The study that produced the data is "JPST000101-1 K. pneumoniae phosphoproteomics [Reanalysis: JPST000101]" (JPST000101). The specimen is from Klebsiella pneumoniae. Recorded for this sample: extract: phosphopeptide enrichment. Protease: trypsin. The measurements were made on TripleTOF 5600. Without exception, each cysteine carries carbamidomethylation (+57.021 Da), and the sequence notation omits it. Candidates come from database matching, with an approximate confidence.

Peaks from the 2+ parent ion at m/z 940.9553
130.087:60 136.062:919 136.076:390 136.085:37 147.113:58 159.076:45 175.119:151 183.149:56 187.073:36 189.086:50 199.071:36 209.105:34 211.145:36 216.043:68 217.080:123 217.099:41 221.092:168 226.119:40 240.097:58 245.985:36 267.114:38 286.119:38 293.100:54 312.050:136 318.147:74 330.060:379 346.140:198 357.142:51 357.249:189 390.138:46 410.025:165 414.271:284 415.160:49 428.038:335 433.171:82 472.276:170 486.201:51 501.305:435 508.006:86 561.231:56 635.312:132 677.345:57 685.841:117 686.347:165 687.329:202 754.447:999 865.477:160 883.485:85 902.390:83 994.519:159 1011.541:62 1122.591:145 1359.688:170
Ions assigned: 147.113 y1 +K; 357.249 y3 +PL; 414.271 y4 +G; 501.305 y5 +S; 754.447 y8 +PGV; 883.485 y9 +E; 1011.541 y10 +Q; 1359.688 y13 +GYQ; 217.080 b2 +DT; 130.087 y1-NH3; 865.477 y9-H2O; 994.519 y10-NH3; 1122.591 y11-NH3; 199.071 b2-H2O; 346.140 b3-H2O; 433.171 b4-H2O; 561.231 b6-H2O; 189.086 a2; 159.076 int SA; 183.149 int PL-CO; 211.145 int PL; 221.092 int GY; 136.076 Imm-Y
Peptide: DTFSAGYQQEPGVSGPLK
Confidence: very strong
PTMs: none
Elemental formula: C83H125N21O29
Mass error: +0.4 ppm
Share of listed intensity explained: 51%
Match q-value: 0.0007
Order not shown by the fragments: D1-T2, F3-A5, G6-Q8, P11-V13, P16-L17